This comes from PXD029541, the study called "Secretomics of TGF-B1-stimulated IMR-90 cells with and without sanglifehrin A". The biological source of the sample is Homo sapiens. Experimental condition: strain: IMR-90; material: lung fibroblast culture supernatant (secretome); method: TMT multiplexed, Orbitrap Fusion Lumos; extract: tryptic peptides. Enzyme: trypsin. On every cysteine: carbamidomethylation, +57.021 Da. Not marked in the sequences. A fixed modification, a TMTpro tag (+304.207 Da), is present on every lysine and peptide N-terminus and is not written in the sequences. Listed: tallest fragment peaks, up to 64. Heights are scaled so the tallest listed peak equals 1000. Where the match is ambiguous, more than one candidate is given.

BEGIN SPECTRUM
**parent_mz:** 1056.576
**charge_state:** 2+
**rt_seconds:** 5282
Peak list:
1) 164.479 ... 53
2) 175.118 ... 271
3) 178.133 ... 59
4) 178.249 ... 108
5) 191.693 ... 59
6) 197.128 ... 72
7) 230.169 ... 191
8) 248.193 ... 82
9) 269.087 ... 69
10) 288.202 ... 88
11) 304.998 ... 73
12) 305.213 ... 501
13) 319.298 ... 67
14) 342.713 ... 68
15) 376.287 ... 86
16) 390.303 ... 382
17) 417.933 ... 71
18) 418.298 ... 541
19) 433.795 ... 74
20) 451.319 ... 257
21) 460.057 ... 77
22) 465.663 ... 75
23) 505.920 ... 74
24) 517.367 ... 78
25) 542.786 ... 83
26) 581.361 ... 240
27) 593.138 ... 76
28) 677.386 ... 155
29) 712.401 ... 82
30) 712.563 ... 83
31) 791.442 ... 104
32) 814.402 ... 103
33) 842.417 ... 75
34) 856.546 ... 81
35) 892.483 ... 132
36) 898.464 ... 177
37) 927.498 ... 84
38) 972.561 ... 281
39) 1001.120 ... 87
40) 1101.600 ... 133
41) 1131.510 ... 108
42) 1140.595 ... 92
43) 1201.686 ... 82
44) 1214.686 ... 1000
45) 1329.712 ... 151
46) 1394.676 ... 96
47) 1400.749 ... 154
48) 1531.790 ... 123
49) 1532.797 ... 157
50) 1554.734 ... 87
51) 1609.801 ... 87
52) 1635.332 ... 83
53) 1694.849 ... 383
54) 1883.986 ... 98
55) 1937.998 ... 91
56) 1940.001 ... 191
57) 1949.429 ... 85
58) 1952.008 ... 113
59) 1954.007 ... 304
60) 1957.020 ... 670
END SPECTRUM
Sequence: IYMADLESALHYILR (high, 99%)
Modifications: only the fixed ones
Calculated monoisotopic mass: 2111.1410 Da
Intensity explained: 50%
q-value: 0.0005
Source protein: Sulfhydryl oxidase 1 (QSOX1, O00391)
Location: 299-313
Organism: Homo sapiens
Precursor neutral mass: 2111.137 Da
Order taken from the database: S8-I13
Fragment matches: 175.12 -> y1, 288.20 -> y2, 305.21 -> tag ion, 390.30 -> a1, 418.30 -> b1, 542.79 -> y9-17^2, 581.36 -> b2, 712.40 -> b3, 898.46 -> b5, 972.56 -> y8, 1101.60 -> y9, 1140.60 -> b7, 1214.69 -> y10, 1329.71 -> y11, 1400.75 -> y12, 1531.79 -> y13, 1532.80 -> y13+i, 1694.85 -> y14